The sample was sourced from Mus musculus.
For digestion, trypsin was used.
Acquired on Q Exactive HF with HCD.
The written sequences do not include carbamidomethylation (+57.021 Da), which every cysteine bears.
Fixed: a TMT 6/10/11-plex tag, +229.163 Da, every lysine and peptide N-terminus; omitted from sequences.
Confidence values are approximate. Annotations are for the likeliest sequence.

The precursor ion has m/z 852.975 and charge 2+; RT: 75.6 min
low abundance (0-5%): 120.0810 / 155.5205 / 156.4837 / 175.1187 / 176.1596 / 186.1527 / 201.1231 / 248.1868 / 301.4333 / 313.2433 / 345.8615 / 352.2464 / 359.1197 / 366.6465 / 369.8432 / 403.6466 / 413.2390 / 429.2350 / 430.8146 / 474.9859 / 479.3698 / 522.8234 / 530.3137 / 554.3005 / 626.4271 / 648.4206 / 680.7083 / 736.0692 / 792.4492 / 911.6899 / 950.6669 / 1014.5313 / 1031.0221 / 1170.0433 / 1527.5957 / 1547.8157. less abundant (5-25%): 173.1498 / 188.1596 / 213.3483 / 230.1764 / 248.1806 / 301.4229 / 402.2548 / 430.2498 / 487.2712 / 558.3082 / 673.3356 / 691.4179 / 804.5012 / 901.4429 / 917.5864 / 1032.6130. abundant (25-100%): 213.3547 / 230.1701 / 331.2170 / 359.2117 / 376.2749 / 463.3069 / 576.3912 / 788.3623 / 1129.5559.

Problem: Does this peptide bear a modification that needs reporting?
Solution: No reportable modification.

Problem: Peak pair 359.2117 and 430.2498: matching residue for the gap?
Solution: The two peaks differ by 71.0381; this matches alanine (A), residue mass 71.0371.

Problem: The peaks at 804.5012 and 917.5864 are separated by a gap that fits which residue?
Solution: The spacing of 113.0852 matches leucine or isoleucine (L/I), whose residue mass is 113.0841.

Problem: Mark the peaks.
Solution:
376.2749: y1 +K
463.3069: y2 +S
576.3912: y3 +I
691.4179: y4 +D
804.5012: y5 +L
917.5864: y6 +I
1032.6130: y7 +D
359.2117: b1 +E
430.2498: b2 +A
487.2712: b3 +G
558.3082: b4 +A
673.3356: b5 +D
788.3623: b6 +D
901.4429: b7 +I
1014.5313: b8 +L
1129.5559: b9 +D
331.2170: a1
402.2548: a2
530.3137: a4
201.1231: int. IS
359.1197: int. GADD
429.2350: int. LDIS
230.1701: intact tag

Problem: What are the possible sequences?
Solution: {"EAGADDILDISK": "99%"}

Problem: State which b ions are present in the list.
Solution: b1, b2, b3, b4, b5, b6, b7, b8 and b9.

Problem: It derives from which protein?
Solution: E3 ubiquitin-protein ligase LRSAM1 (Lrsam1, Q80ZI6), residues 27 to 38.

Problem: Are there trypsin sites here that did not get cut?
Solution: Count: 0.